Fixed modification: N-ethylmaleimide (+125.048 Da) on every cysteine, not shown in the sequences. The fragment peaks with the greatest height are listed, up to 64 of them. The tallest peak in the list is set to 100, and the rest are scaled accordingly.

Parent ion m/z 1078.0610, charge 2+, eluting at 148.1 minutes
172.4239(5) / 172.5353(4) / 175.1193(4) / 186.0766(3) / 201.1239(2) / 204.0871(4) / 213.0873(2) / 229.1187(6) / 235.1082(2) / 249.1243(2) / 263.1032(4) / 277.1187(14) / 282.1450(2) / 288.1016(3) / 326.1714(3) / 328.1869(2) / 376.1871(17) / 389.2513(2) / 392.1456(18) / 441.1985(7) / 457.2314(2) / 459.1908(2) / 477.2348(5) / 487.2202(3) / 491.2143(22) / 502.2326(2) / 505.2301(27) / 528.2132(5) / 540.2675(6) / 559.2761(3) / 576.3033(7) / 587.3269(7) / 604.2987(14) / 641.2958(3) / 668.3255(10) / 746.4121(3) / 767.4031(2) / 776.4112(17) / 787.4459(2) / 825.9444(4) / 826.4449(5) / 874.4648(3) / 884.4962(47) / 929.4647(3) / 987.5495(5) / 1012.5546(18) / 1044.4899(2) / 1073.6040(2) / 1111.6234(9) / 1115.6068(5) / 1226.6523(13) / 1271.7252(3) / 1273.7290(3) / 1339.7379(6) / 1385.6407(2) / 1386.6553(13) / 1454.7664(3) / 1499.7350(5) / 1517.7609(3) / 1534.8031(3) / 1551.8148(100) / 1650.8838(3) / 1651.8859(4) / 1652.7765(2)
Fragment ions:
y1 +R 175.1193
y5 587.3269
y7 +SL 787.4459
y8 +P 884.4962
y9 +Q 1012.5546
y10 +V 1111.6234
y11 +D 1226.6523
y12 +L 1339.7379
y13 +D 1454.7664
y14 +P 1551.8148
y14++ 776.4112
y15 +V 1650.8838
y15++ 825.9444
b2 +ID 229.1187
b3 +F 376.1871
b4 +E 505.2301
b5 +V 604.2987
b8 +PDL 929.4647
b9 +D 1044.4899
y14-H2O++ 767.4031
b4-H2O 487.2202
a2 201.1239
a4 477.2348
a5 576.3033
internal PD 213.0873
internal DF-CO 235.1082
internal FE-CO 249.1243
internal DF 263.1032
internal FE 277.1187
internal EVP 326.1714
internal LDV 328.1869
internal DFE 392.1456
internal EVPD 441.1985
internal DFEV 491.2143
internal PDLDV 540.2675
internal PDLDVQ 668.3255
y15++ iso1 826.4449
y15 iso1 1651.8859
Call: IDFEVPDLDVQPSLGNQLR
Certainty: almost certain
Runners-up: -
Formula: C95H151N25O32
Intensity explained: 82%
Cleavages seen: 13 of 18
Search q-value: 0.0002
Neutral mass: 2154.107 Da

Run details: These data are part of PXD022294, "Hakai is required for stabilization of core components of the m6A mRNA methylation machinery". Organism(s): Drosophila melanogaster. The sample: strain: S2R+; material: cells; silac mix: Hakai knockdown (heavy) vs lacZ control knockdown (light), forward. Digestion enzyme: trypsin. The instrument in this experiment was Q Exactive Plus; ions were fragmented by HCD.